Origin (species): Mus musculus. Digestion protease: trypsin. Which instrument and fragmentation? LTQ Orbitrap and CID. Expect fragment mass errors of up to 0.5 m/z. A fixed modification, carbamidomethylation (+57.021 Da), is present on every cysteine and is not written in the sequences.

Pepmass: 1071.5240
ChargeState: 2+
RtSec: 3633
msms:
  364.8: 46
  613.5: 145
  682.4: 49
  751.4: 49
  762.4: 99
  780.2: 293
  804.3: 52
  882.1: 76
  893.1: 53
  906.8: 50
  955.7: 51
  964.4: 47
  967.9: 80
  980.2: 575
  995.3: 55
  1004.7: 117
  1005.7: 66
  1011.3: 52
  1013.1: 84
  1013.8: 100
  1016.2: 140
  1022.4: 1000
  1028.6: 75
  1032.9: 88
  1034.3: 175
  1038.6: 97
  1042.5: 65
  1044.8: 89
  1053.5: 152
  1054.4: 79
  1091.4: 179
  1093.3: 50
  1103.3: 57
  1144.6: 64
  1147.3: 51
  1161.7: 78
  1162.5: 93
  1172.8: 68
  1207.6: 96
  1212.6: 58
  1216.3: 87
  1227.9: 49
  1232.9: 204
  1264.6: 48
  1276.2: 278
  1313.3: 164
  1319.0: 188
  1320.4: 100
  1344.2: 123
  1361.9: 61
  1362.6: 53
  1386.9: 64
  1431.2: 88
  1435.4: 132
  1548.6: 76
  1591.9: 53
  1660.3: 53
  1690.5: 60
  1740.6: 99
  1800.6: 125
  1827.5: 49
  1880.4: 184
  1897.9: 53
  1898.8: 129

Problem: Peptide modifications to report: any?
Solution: Modified: yes (phosphorylation on S13).

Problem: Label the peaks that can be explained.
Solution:
* 780.2 = y7
* 893.1 = y8
* 980.2 = y9
* 1207.6 = y11
* 1320.4 = y12
* 1435.4 = y13
* 1548.6 = y14
* 1034.3 = b9
* 1162.5 = b10
* 1362.6 = b12
* 1740.6 = b15
* 1827.5 = b16
* 1898.8 = b17
* 682.4 = y7-98
* 882.1 = y9-98
* 1091.4 = y10-17
* 804.3 = b7-18
* 1016.2 = b9-18
* 1800.6 = b17-98
* 1897.9 = b18-98
* 1022.4 = p-98^2

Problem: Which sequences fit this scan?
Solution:
1. YETSLLDLVQSLS[Phospho]PNSAPK 98%

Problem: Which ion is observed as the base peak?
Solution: m/z 1022.4 is identified as p-98^2, representing the whole peptide after loss of phosphoric acid.